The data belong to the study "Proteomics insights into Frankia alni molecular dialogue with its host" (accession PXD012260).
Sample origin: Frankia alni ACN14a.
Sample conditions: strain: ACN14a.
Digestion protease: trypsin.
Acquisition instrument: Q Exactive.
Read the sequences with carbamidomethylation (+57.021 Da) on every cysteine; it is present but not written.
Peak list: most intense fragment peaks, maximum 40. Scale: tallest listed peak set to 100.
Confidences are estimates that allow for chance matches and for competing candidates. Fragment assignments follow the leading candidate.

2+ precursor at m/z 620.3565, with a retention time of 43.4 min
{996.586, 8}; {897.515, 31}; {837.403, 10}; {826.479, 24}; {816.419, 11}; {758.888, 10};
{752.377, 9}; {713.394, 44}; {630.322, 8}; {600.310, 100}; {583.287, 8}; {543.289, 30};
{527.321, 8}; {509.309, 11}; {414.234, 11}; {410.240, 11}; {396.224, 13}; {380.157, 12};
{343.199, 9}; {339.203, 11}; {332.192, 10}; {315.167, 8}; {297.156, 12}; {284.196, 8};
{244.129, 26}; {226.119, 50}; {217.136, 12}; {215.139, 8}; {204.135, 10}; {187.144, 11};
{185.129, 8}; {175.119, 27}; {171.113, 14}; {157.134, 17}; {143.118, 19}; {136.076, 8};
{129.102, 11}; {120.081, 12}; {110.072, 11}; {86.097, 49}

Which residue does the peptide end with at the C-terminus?
Lysine, written K.

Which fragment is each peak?
204.135: y2+ +GK, 332.192: y4+ +GA, 543.289: y6+ +PN, 600.310: y7+ +G, 713.394: y8+ +L, 826.479: y9+ +L, 897.515: y10+ +A, 996.586: y11+ +V, 244.129: b3+ +GSV, 343.199: b4+ +V, 414.234: b5+ +A, 527.321: b6+ +L, 129.102: y1-H2O+, 315.167: y4-NH3+, 583.287: y7-NH3+, 226.119: b3-H2O+, 396.224: b5-H2O+, 509.309: b6-H2O+, 143.118: int VA-CO, 157.134: int AL-CO, 171.113: int VA, 185.129: int AL, 284.196: int VAL, 86.097: immonium L/I

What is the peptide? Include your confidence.
GSVVALLGPNGAGK
Assignment confidence: firm
Next best: none in contention

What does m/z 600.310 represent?
m/z 600.310: y7+, the last 7 residues (GPNGAGK), charge 1+.

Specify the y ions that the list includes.
y2, y4, y6, y7, y8, y9, y10 and y11.

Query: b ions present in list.
b3, b4, b5 and b6.

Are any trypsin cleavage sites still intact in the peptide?
No missed cleavages.